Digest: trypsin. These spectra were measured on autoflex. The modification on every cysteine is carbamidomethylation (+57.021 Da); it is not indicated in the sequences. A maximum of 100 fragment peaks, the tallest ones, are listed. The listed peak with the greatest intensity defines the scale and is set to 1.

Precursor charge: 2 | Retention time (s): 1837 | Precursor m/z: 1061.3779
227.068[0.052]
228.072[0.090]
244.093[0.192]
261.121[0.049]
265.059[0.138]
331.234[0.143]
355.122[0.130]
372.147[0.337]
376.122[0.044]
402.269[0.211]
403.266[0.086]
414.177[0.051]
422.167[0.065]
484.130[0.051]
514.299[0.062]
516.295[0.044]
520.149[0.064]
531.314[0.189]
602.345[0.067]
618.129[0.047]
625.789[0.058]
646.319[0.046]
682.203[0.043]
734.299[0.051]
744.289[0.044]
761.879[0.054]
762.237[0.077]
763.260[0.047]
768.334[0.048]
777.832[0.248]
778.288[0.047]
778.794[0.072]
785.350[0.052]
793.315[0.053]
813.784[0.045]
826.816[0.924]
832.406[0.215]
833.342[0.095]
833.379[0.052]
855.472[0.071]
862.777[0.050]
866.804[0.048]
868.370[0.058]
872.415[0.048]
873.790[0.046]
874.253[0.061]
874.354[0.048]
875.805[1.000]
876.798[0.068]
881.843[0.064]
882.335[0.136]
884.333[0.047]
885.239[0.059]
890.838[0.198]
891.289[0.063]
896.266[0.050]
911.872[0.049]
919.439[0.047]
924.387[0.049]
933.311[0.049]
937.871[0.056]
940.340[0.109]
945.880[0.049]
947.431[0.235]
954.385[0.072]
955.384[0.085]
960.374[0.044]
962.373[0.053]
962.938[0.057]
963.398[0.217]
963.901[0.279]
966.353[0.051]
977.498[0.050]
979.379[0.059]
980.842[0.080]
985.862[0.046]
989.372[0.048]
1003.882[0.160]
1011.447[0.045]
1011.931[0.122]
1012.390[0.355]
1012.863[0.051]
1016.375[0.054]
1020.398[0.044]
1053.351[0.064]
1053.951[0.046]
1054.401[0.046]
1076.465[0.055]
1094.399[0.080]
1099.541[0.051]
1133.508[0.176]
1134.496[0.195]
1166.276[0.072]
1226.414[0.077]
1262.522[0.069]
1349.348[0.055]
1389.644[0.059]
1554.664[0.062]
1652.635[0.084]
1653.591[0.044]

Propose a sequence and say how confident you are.
  DQQPS(+79.97)GS(+79.97)EGEDDDAEAALK, near certain, 99%

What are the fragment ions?
875.805 = y16++ | 826.816 = y16-H3PO4++ | 1012.390 = prec-H3PO4++ | 372.147 = b3+ | 947.431 = y9+ | 832.406 = y8+ | 402.269 = y4+ | 890.838 = y17-H3PO4++ | 244.093 = b2+ | 531.314 = y5+ | 1133.508 = y11+ | 1003.882 = y18++ | 331.234 = y3+ | 265.059 = int PS(+79.97) | 355.122 = b3-NH3+ | 1652.635 = y16-H3PO4+ | 762.237 = b7-H3PO4+ | 778.794 = y15-H3PO4++ isotope | 1262.522 = y12+ | 602.345 = y6+ | 891.289 = b8-H3PO4+ | 1076.465 = y10+ | 227.068 = b2-NH3+ | 866.804 = y16-H2O++ | 778.288 = y15-H3PO4++